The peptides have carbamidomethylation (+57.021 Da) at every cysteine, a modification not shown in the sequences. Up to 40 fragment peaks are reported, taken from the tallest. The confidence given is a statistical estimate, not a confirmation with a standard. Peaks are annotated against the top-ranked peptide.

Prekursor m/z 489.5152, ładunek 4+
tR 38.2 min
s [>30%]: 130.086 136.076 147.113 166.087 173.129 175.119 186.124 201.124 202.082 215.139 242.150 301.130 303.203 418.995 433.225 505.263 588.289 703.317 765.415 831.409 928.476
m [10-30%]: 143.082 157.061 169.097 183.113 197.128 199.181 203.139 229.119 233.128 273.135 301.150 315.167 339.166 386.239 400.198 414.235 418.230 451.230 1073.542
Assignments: 175.119 (y_1); 451.230 (y_3); 588.289 (y_4); 703.317 (y_5); 831.409 (y_6); 1073.542 (y_8); 201.124 (b_2); 315.167 (b_3); 414.235 (b_4); 183.113 (b_2-18); 173.129 (a_2); 386.239 (a_4); 301.150 (internal-SNV)
Top candidate: LSNVLQQVEIKDHFER [near certain]
Mods: none
Formula: C86H139N25O27
Mass error: +2.3 ppm
Explained intensity: 32%
Cleavages seen: 9 of 15
Measured neutral mass: 1954.032 Da
Residues the ladder does not order: L1-S2, L5-V8, E9-I10, F14-E15

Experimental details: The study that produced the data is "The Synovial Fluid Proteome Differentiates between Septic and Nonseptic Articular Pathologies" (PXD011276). The material is from Equus caballus. Sample details: material: synovial fluid; health: healthy; collection: post mortem, abattoir; extract: ProteoMiner low-abundance protein enrichment, on-bead tryptic digest. Enzyme used for proteolysis: trypsin. The mass spectrometer used for acquisition was Q Exactive.